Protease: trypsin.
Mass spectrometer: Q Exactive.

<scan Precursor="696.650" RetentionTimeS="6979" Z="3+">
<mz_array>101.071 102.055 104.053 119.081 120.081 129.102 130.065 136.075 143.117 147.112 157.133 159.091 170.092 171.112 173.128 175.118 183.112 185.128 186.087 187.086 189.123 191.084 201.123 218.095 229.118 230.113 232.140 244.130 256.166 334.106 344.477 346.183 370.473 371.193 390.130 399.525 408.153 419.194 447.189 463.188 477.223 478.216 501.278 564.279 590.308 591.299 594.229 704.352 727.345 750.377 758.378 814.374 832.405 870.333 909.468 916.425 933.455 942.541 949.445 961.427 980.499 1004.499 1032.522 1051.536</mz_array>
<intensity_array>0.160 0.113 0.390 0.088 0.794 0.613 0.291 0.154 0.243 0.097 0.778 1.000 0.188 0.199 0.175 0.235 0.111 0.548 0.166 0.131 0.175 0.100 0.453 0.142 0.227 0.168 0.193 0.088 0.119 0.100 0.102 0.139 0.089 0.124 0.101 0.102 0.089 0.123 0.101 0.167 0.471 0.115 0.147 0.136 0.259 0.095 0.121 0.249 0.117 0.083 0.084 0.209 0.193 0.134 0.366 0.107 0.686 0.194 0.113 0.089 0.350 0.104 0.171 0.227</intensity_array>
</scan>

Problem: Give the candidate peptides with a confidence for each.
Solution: MSDIM[Oxidation]FEWVTQNIMNGR
Probability correct: 95%
Other contenders: M[Oxidation]SDIMFEWVTQNIMNGR 5%
The site of the modification is ambiguous.

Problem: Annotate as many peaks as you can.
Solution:
ion	m/z
y1	175.118
y2	232.140
y3	346.183
y4	477.223
y5	590.308
y6	704.352
y7	832.405
y8	933.455
y9	1032.522
b3	334.106
b4	447.189
b5	594.229
b7	870.333
y8-NH3	916.425
a2	191.084
a4	419.194
internal SDIM[Oxidation]	463.188
imm(Q)	101.071
imm(E)	102.055
imm(M)	104.053
imm(F)	120.081
imm(W)	159.091

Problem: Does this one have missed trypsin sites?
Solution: It has none.